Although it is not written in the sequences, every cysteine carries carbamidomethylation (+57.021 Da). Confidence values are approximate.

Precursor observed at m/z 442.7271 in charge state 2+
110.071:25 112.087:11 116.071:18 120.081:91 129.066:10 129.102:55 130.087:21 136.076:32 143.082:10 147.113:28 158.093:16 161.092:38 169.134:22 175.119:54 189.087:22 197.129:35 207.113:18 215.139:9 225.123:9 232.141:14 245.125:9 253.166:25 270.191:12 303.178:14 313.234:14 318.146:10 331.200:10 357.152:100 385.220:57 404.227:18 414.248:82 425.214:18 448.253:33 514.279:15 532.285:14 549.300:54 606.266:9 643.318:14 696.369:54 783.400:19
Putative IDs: {"TSFTSVSR": "99%"}
Modified residues: none
Chemical formula: C37H61N11O14
Mass error: -0.3 ppm
Share of listed intensity explained: 37%
Bond coverage: 5 of 7
Species: Homo sapiens
Observed mass: 883.440 Da
Stretches of unproven order: S5-S7
Peak assignments: 112.087 imm(R-NH3); 120.081 imm(F); 158.093 y1-NH3; 161.092 a2; 175.119 y1; 189.087 b2; 245.125 y2-NH3; 318.146 b3-H2O; 448.253 y4; 549.300 y5; 696.369 y6; 783.400 y7

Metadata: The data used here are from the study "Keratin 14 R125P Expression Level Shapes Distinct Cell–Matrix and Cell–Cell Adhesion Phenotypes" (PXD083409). In terms of species, the sample is from Homo sapiens. Sample details: material: integrin adhesion complexes from keratinocytes; time: 72 h culture; extract: DTBP-crosslinked integrin adhesion complex isolation, in-gel trypsin digestion. The sample was digested using trypsin. Mass spectrometer used: Q Exactive HF.